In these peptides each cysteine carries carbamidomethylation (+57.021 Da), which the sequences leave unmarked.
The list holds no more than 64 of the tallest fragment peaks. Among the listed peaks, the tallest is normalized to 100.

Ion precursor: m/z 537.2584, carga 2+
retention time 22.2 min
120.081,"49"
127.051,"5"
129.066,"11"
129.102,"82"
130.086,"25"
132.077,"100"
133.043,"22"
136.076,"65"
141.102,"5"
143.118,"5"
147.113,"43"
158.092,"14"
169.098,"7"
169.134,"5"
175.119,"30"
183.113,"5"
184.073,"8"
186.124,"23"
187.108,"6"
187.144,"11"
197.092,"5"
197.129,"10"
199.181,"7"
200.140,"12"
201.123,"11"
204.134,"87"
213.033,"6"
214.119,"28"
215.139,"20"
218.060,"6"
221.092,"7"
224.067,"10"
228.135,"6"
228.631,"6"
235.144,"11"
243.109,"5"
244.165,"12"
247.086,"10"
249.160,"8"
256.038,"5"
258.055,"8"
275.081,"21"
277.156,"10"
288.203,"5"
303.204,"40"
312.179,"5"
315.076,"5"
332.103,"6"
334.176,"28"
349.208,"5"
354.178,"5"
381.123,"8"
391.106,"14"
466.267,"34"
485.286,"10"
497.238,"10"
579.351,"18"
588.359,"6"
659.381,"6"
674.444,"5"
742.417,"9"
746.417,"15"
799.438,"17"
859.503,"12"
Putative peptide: NCGYLYVGK (prob. 0.99)
Modified residues: only the fixed ones
Matched intensity: 51%
Cleavages seen: 7 of 8
Observed mass: 1072.502 Da
Order not fixed by the main ion series: N1-C2
Ions assigned:
120.081,"49" (unassigned)
127.051,"5" (unassigned)
129.066,"11" (unassigned)
129.102,"82" (y1-H2O)
130.086,"25" (y1-NH3)
132.077,"100" (unassigned)
133.043,"22" (C(cam) immonium)
136.076,"65" (Y immonium)
141.102,"5" (unassigned)
143.118,"5" (unassigned)
147.113,"43" (y1)
158.092,"14" (unassigned)
169.098,"7" (unassigned)
169.134,"5" (unassigned)
175.119,"30" (unassigned)
183.113,"5" (unassigned)
184.073,"8" (unassigned)
186.124,"23" (y2-H2O)
187.108,"6" (y2-NH3)
187.144,"11" (unassigned)
197.092,"5" (unassigned)
197.129,"10" (unassigned)
199.181,"7" (unassigned)
200.140,"12" (unassigned)
201.123,"11" (unassigned)
204.134,"87" (y2)
213.033,"6" (unassigned)
214.119,"28" (unassigned)
215.139,"20" (unassigned)
218.060,"6" (unassigned)
221.092,"7" (unassigned)
224.067,"10" (unassigned)
228.135,"6" (unassigned)
228.631,"6" (unassigned)
235.144,"11" (unassigned)
243.109,"5" (unassigned)
244.165,"12" (unassigned)
247.086,"10" (a2)
249.160,"8" (unassigned)
256.038,"5" (unassigned)
258.055,"8" (b2-NH3)
275.081,"21" (b2)
277.156,"10" (unassigned)
288.203,"5" (unassigned)
303.204,"40" (y3)
312.179,"5" (unassigned)
315.076,"5" (b3-NH3)
332.103,"6" (b3)
334.176,"28" (internal-GYL)
349.208,"5" (unassigned)
354.178,"5" (unassigned)
381.123,"8" (internal-CGY)
391.106,"14" (unassigned)
466.267,"34" (y4)
485.286,"10" (unassigned)
497.238,"10" (internal-GYLY)
579.351,"18" (y5)
588.359,"6" (unassigned)
659.381,"6" (unassigned)
674.444,"5" (unassigned)
742.417,"9" (y6)
746.417,"15" (unassigned)
799.438,"17" (y7)
859.503,"12" (unassigned)

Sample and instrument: Proteins were proteolysed with trypsin. These are HCD spectra acquired on Q Exactive HF.